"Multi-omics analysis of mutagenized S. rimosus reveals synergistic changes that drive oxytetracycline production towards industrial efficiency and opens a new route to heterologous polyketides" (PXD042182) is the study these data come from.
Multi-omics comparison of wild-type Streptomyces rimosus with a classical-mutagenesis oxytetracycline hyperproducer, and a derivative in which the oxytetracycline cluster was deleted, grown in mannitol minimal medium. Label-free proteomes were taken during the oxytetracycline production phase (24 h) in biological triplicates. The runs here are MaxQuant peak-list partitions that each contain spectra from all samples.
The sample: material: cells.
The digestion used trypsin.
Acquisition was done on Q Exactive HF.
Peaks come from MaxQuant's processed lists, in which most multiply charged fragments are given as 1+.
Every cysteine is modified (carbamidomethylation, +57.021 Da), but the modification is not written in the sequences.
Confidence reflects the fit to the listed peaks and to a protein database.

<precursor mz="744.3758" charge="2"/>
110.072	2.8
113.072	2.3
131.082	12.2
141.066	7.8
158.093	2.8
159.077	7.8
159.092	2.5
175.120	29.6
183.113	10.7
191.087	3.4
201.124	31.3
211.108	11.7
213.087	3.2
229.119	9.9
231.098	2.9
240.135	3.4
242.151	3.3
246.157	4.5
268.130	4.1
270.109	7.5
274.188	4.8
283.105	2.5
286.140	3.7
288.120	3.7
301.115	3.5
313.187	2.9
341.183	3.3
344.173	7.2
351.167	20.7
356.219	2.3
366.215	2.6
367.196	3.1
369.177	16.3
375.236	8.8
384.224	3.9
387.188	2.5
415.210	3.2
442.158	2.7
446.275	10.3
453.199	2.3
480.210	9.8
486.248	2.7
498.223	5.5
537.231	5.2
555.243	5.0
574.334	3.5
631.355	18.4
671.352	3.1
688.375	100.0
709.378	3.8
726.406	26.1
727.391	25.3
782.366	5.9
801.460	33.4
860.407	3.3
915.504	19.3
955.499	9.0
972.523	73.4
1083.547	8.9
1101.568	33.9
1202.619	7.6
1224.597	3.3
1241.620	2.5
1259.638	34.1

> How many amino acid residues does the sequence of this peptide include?
The peptide has 15 residues.

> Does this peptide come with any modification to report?
No modifications to list.

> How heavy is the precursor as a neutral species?
1486.737 Da; that is (m/z − 1.00728) times 2.

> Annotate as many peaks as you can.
[(175.120, "y1 +R"), (274.188, "y2 +V"), (375.236, "y3 +T"), (446.275, "y4 +A"), (574.334, "y5 +Q"), (631.355, "y6 +G"), (688.375, "y7 +G"), (801.460, "y8 +L"), (915.504, "y9 +N"), (972.523, "y10 +G"), (1101.568, "y11 +E"), (1202.619, "y12 +T"), (1259.638, "y13 +G"), (229.119, "b2 +EV"), (286.140, "b3 +G"), (387.188, "b4 +T"), (158.093, "y1-17"), (671.352, "y7-17"), (955.499, "y10-17"), (1241.620, "y13-18"), (211.108, "b2-18"), (268.130, "b3-18"), (369.177, "b4-18"), (498.223, "b5-18"), (555.243, "b6-18"), (782.366, "b8-18"), (201.124, "a2"), (131.082, "internal GT-28"), (141.066, "internal GT-18"), (159.077, "internal GT"), (213.087, "internal TE-18"), (231.098, "internal TE"), (270.109, "internal GTE-18"), (283.105, "internal EGN-18"), (288.120, "internal GTE"), (301.115, "internal EGN")]

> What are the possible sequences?
EVGTEGNLGGQATVR
How sure: near certain, 99%